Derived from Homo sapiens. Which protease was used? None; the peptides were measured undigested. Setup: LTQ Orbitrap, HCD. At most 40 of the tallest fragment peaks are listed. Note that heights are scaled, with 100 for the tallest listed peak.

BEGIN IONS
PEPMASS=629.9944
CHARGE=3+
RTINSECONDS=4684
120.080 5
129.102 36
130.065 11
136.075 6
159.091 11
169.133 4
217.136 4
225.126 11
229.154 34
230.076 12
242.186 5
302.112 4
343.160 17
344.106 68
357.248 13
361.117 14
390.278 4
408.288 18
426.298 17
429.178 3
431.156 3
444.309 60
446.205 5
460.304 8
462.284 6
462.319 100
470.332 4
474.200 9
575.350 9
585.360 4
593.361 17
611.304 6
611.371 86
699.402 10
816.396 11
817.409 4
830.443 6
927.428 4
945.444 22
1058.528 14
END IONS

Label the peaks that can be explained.
229.154 = y2 +PI | 357.248 = y3 +K | 470.332 = y4 +I | 585.360 = y5 +D | 699.402 = y6 +N | 830.443 = y7 +M | 816.396 = b6 | 945.444 = b7 +E | 1058.528 = b8 +L | 927.428 = b7-H2O | 159.091 = immonium W

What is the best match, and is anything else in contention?
KTVWDWELMNDIKPI
Estimated confidence: 0.99

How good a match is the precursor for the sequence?
The calculated m/z is 629.9940, so the error is +0.7 ppm.